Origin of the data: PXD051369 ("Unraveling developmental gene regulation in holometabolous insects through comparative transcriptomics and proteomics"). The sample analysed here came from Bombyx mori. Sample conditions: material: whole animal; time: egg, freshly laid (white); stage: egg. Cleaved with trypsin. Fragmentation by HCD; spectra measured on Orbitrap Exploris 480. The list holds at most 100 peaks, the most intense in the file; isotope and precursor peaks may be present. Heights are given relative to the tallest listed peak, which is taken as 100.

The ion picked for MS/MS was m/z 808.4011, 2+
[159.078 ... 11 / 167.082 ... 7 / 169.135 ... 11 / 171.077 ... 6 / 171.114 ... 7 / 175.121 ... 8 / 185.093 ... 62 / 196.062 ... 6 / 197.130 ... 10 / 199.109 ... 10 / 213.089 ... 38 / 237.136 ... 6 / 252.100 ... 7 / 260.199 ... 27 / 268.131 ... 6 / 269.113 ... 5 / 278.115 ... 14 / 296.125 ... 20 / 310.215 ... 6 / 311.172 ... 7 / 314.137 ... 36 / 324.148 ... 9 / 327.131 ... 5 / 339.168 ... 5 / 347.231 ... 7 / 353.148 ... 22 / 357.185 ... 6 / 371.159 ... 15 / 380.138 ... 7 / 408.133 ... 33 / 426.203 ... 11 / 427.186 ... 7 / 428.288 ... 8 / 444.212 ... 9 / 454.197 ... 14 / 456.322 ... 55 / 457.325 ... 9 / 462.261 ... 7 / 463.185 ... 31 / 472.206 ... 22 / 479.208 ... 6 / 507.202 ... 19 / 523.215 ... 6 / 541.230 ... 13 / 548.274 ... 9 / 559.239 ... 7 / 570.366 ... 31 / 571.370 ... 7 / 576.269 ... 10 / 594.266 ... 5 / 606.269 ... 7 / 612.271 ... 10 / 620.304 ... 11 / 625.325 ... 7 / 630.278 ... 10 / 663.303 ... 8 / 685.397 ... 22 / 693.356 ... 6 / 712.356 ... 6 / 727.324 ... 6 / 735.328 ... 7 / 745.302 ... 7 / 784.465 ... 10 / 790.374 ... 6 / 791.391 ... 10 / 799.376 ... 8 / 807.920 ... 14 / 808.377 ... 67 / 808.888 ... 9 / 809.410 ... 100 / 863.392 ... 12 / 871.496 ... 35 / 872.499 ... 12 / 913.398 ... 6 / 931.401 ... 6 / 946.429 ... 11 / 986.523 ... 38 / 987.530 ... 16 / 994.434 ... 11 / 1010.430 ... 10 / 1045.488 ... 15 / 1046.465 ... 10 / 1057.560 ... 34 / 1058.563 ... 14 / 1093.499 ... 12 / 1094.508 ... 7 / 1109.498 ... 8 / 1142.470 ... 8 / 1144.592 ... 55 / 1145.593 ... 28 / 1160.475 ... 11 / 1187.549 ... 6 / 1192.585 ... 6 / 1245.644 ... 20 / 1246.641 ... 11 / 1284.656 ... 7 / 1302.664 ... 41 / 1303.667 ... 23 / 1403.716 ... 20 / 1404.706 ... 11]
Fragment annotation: a2 (185.093), y4 (456.322), y11 (1144.592), y13 (1302.664), b2 (213.089), y9 (986.523), b3 (314.137), y8 (871.496), y10 (1057.560), y5 (570.366), y11 isotope (1145.593), y2 (260.199), y13 isotope (1303.667), b5 (472.206), y6 (685.397), b4-H2O (353.148), y12 (1245.644), y14 (1403.716), b3-H2O (296.125), y9 isotope (987.530), b4 (371.159), b5-H2O (454.197), y10 isotope (1058.563), b6-H2O (541.230), y8 isotope (872.499), b12 (1160.475), int VDNP (426.203), int TG (159.078), y12 isotope (1246.641), int PV-CO (169.135), int PT (199.109), b7-H2O (612.271), int PV (197.130), b7 (630.278), y7 (784.465), y4 isotope (457.325), a5 (444.212), b12-H2O (1142.470), y5 isotope (571.370), int PT-CO (171.114), y13-H2O (1284.656), b8 (745.302), b6 (559.239), int NPV (311.172), b10-H2O (913.398), b10 (931.401), int PVI (310.215), y14-H2O++ (693.356), int DNP (327.131)
Peptide: DPTGTSADSVDNPVIK
Certainty: 99%
Precursor mass error: +8.6 ppm; Share of listed intensity explained: 59%